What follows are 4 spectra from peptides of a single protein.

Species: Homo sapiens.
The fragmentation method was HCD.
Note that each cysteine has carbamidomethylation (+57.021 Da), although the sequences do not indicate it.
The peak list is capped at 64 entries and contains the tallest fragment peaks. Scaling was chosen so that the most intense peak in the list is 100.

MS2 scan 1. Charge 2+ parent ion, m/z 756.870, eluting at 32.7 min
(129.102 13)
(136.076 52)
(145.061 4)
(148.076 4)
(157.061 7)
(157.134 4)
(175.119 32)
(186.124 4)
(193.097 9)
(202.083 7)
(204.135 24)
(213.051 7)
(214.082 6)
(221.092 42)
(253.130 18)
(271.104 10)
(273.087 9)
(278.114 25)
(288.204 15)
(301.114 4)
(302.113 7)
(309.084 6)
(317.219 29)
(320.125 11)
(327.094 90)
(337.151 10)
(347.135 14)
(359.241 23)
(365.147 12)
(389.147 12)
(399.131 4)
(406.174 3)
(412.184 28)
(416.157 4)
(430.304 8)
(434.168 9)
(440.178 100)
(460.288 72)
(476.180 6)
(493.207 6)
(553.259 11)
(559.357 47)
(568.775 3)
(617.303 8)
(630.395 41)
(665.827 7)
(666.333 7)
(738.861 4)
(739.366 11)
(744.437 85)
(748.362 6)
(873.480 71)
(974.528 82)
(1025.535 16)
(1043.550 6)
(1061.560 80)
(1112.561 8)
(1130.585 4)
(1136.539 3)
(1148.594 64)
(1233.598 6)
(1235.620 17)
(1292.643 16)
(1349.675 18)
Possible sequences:
* YGGSSSTENAVTAIR (99%)
Peak assignments:
(129.102 13) none
(136.076 52) immonium Y
(145.061 4) int(GS)
(148.076 4) none
(157.061 7) none
(157.134 4) none
(175.119 32) y1
(186.124 4) none
(193.097 9) a2
(202.083 7) int(GGS)
(204.135 24) none
(213.051 7) none
(214.082 6) none
(221.092 42) b2
(253.130 18) none
(271.104 10) none
(273.087 9) none
(278.114 25) b3
(288.204 15) y2
(301.114 4) none
(302.113 7) none
(309.084 6) none
(317.219 29) none
(320.125 11) none
(327.094 90) none
(337.151 10) a4
(347.135 14) b4-H2O
(359.241 23) y3
(365.147 12) b4
(389.147 12) none
(399.131 4) none
(406.174 3) none
(412.184 28) none
(416.157 4) none
(430.304 8) none
(434.168 9) b5-H2O
(440.178 100) none
(460.288 72) y4
(476.180 6) none
(493.207 6) none
(553.259 11) none
(559.357 47) y5
(568.775 3) none
(617.303 8) none
(630.395 41) y6
(665.827 7) none
(666.333 7) y14-H2O^2+
(738.861 4) none
(739.366 11) none
(744.437 85) y7
(748.362 6) parent-NH3^2+
(873.480 71) y8
(974.528 82) y9
(1025.535 16) none
(1043.550 6) y10-H2O
(1061.560 80) y10
(1112.561 8) none
(1130.585 4) y11-H2O
(1136.539 3) none
(1148.594 64) y11
(1233.598 6) none
(1235.620 17) y12
(1292.643 16) y13
(1349.675 18) y14

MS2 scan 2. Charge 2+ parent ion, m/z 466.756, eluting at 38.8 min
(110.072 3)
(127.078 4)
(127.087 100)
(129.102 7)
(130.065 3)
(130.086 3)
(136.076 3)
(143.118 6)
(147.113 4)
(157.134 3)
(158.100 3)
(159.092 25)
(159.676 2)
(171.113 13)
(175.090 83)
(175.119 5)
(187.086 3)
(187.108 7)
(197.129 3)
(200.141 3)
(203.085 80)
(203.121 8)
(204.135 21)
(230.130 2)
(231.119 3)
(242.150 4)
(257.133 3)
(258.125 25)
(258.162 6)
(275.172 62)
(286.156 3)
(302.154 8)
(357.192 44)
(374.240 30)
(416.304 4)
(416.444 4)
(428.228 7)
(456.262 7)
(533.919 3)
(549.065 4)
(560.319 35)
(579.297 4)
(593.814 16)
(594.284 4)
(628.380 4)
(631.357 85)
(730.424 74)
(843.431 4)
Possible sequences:
* AMVAWVAGK (99%)
Peak assignments:
(110.072 3) none
(127.078 4) none
(127.087 100) none
(129.102 7) y1-H2O
(130.065 3) none
(130.086 3) y1-NH3
(136.076 3) none
(143.118 6) int(VA-CO)
(147.113 4) y1
(157.134 3) none
(158.100 3) none
(159.092 25) immonium W
(159.676 2) none
(171.113 13) int(VA)
(175.090 83) a2
(175.119 5) none
(187.086 3) none
(187.108 7) y2-NH3
(197.129 3) none
(200.141 3) none
(203.085 80) b2
(203.121 8) none
(204.135 21) y2
(230.130 2) int(AW-CO)
(231.119 3) none
(242.150 4) none
(257.133 3) none
(258.125 25) int(AW)
(258.162 6) int(WV-CO)
(275.172 62) y3
(286.156 3) int(WV)
(302.154 8) b3
(357.192 44) int(VAW)
(374.240 30) y4
(416.304 4) none
(416.444 4) none
(428.228 7) int(AWVA)
(456.262 7) int(VAWV)
(533.919 3) none
(549.065 4) none
(560.319 35) y5
(579.297 4) none
(593.814 16) none
(594.284 4) none
(628.380 4) none
(631.357 85) y6
(730.424 74) y7
(843.431 4) none

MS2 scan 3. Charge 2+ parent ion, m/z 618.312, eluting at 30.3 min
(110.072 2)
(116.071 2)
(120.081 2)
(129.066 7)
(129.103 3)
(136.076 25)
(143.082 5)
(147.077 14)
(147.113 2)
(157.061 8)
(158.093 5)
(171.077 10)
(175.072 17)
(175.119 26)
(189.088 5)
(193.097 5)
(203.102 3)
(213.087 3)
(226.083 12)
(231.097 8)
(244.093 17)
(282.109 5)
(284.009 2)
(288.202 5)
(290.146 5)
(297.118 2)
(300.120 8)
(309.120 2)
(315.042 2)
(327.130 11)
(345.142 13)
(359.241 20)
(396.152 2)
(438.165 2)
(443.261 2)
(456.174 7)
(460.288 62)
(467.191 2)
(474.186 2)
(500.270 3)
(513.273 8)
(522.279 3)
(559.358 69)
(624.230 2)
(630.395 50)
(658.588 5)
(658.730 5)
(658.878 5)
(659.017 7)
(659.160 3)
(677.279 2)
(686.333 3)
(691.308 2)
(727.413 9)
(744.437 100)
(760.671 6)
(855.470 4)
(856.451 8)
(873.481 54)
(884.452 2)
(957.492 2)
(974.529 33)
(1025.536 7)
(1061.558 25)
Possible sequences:
* SSSTENAVTAIR (90%)
Peak assignments:
(110.072 2) none
(116.071 2) none
(120.081 2) none
(129.066 7) none
(129.103 3) none
(136.076 25) none
(143.082 5) none
(147.077 14) a2
(147.113 2) none
(157.061 8) b2-H2O
(158.093 5) y1-NH3
(171.077 10) int(ST-H2O)
(175.072 17) b2
(175.119 26) y1
(189.088 5) int(ST)
(193.097 5) none
(203.102 3) int(TE-CO)
(213.087 3) int(TE-H2O)
(226.083 12) none
(231.097 8) int(TE)
(244.093 17) b3-H2O
(282.109 5) none
(284.009 2) none
(288.202 5) y2
(290.146 5) none
(297.118 2) none
(300.120 8) none
(309.120 2) none
(315.042 2) none
(327.130 11) none
(345.142 13) b4-H2O
(359.241 20) y3
(396.152 2) none
(438.165 2) none
(443.261 2) y4-NH3
(456.174 7) none
(460.288 62) y4
(467.191 2) none
(474.186 2) b5-H2O
(500.270 3) none
(513.273 8) none
(522.279 3) y10-H2O^2+
(559.358 69) y5
(624.230 2) none
(630.395 50) y6
(658.588 5) none
(658.730 5) none
(658.878 5) none
(659.017 7) none
(659.160 3) none
(677.279 2) b7
(686.333 3) none
(691.308 2) none
(727.413 9) y7-NH3
(744.437 100) y7
(760.671 6) none
(855.470 4) y8-H2O
(856.451 8) y8-NH3
(873.481 54) y8
(884.452 2) none
(957.492 2) none
(974.529 33) y9
(1025.536 7) none
(1061.558 25) y10

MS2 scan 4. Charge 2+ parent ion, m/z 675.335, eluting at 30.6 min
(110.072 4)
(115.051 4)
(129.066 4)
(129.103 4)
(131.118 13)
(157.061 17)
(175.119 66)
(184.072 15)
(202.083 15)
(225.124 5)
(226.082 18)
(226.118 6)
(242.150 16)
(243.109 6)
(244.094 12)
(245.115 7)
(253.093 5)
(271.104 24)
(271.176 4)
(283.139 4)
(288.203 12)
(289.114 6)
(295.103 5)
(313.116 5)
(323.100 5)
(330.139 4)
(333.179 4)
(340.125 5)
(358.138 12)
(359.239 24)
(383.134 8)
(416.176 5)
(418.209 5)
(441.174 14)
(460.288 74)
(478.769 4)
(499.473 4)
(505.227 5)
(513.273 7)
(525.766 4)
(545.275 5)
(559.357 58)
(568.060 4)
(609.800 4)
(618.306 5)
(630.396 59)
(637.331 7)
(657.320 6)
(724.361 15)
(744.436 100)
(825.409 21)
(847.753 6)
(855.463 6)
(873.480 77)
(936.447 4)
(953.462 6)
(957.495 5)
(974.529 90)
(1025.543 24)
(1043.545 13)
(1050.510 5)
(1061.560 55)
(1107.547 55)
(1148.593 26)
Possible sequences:
* GGSSSTENAVTAIR (99%)
Peak assignments:
(110.072 4) none
(115.051 4) b2
(129.066 4) none
(129.103 4) none
(131.118 13) none
(157.061 17) none
(175.119 66) y1
(184.072 15) b3-H2O
(202.083 15) b3
(225.124 5) none
(226.082 18) int(EN-H2O)
(226.118 6) none
(242.150 16) none
(243.109 6) none
(244.094 12) int(EN)
(245.115 7) none
(253.093 5) none
(271.104 24) b4-H2O
(271.176 4) y2-NH3
(283.139 4) none
(288.203 12) y2
(289.114 6) b4
(295.103 5) none
(313.116 5) none
(323.100 5) none
(330.139 4) none
(333.179 4) none
(340.125 5) none
(358.138 12) b5-H2O
(359.239 24) y3
(383.134 8) none
(416.176 5) int(TENA)
(418.209 5) none
(441.174 14) none
(460.288 74) y4
(478.769 4) none
(499.473 4) none
(505.227 5) none
(513.273 7) none
(525.766 4) none
(545.275 5) none
(559.357 58) y5
(568.060 4) none
(609.800 4) y12-NH3^2+
(618.306 5) none
(630.396 59) y6
(637.331 7) none
(657.320 6) none
(724.361 15) none
(744.436 100) y7
(825.409 21) none
(847.753 6) none
(855.463 6) y8-H2O
(873.480 77) y8
(936.447 4) none
(953.462 6) none
(957.495 5) y9-NH3
(974.529 90) y9
(1025.543 24) none
(1043.545 13) y10-H2O
(1050.510 5) none
(1061.560 55) y10
(1107.547 55) none
(1148.593 26) y11

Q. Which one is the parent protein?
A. C5a anaphylatoxin chemotactic receptor 2 (C5AR2, Q9P296).

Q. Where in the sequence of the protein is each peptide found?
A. AMVAWVAGK (54-62), YGGSSSTENAVTAIR (190-204), GGSSSTENAVTAIR (191-204), SSSTENAVTAIR (193-204).

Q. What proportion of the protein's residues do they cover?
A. The covered part amounts to 24 of 337 residues (7%).